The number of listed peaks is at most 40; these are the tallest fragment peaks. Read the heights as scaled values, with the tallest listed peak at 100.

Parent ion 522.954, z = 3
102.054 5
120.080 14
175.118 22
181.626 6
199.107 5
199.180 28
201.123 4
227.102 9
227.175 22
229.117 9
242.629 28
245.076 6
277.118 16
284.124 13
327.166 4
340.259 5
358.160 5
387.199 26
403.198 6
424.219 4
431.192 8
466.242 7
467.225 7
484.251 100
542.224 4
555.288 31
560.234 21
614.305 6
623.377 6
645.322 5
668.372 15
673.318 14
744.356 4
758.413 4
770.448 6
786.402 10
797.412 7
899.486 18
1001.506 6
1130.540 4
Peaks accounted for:
y1 +R: 175.12
y3 +PD: 387.20
y4 +P: 484.25
y4^2: 242.63
y5 +A: 555.29
y6 +L: 668.37
y7 +E: 797.41
y9 +GF: 1001.51
y10 +E: 1130.54
y11^2 +P: 614.31
b2 +LI: 227.18
b3 +L: 340.26
b6 +PEG: 623.38
b7 +F: 770.45
b8 +E: 899.49
y4-H2O: 466.24
y4-NH3: 467.23
a2: 199.18
int. PE-CO: 199.11
int. PE: 227.10
int. FE: 277.12
int. PEG: 284.12
int. PEGF: 431.19
int. PEGFE: 560.23
int. PEGFEL: 673.32
imm. E: 102.05
imm. F: 120.08
Candidates, best first:
- LILPEGFELAPPDR [confident]
PTMs: none
Elemental formula: C73H115N17O21
Calculated mass: 1565.8453 Da
Bond coverage: 11 of 13
Measured neutral mass: 1565.840 Da
Cleavage: one end was not made by the enzyme

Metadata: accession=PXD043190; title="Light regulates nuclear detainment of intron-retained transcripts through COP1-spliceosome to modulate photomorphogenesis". This sample is of Arabidopsis thaliana origin. Sample conditions: genotype: DCS2 overexpression (YFP tag); treatment: immunoprecipitation bait DCS2 (YFP tag). Digested with trypsin. Instrument and fragmentation method: Orbitrap Fusion, HCD.